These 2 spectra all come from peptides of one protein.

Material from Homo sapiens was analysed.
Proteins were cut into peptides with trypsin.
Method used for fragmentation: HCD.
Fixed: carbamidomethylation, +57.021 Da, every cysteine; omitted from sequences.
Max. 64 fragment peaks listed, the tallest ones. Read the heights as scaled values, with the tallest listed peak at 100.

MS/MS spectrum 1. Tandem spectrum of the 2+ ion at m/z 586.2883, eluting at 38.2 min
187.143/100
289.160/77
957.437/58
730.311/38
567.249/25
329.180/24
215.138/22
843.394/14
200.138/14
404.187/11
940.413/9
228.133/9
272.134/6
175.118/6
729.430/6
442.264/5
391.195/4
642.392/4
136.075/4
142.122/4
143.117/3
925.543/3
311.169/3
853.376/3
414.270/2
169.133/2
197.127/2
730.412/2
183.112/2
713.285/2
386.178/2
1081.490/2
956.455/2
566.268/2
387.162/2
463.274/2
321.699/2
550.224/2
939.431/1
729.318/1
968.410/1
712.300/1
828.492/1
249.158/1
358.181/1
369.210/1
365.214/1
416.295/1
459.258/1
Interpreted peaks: 136.075 immonium Y; 175.118 y_1; 187.143 a_2; 197.127 b_2-18; 200.138 int. IN-28; 215.138 b_2; 228.133 int. IN; 272.134 y_2-17; 289.160 y_2; 311.169 b_3-18; 329.180 b_3; 386.178 y_3-18; 387.162 y_3-17; 391.195 int. NLY; 404.187 y_3; 414.270 a_4; 442.264 b_4; 550.224 y_4-17; 567.249 y_4; 713.285 y_5-17; 730.311 y_5; 843.394 y_6; 940.413 y_7-17; 957.437 y_7
Match: TINLYYN(deam)NR, probability 0.99

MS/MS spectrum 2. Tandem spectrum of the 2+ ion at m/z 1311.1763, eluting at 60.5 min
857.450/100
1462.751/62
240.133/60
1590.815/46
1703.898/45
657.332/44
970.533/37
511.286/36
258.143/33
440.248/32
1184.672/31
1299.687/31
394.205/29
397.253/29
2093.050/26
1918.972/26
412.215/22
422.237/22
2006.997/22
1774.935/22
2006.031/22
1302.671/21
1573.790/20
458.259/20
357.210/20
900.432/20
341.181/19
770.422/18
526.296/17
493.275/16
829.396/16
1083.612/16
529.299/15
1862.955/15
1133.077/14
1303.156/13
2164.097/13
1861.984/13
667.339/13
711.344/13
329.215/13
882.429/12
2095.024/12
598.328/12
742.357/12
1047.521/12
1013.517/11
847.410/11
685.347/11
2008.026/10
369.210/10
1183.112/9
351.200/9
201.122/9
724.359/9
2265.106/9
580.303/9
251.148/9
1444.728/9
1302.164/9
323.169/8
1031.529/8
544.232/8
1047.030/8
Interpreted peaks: 201.122 int. VT; 240.133 b_3-18; 251.148 int. HL; 258.143 b_3; 329.215 a_4; 357.210 b_4; 397.253 y_3; 440.248 b_5-18; 458.259 b_5; 511.286 b_6-18; 526.296 y_4; 529.299 b_6; 657.332 y_5; 685.347 b_8-18; 770.422 y_6; 829.396 b_10-18; 847.410 b_10; 857.450 y_7; 900.432 b_11-18; 970.533 y_8; 1013.517 b_12-18; 1031.529 b_12; 1047.030 y_19^2; 1083.612 y_9; 1133.077 y_21^2; 1184.672 y_10; 1299.687 y_11; 1302.164 p-18^2; 1302.671 p-17^2; 1444.728 y_12-18; 1462.751 y_12; 1573.790 y_13-17; 1590.815 y_13; 1703.898 y_14; 1774.935 y_15; 1861.984 y_16; 1918.972 y_17; 2006.031 y_18; 2093.050 y_19; 2164.097 y_20; 2265.106 y_21
Match: ASVVTASSGSALQYDTLISLMEHLK, probability 0.99

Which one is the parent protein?
E3 ubiquitin-protein ligase UBR4 (UBR4, Q5T4S7).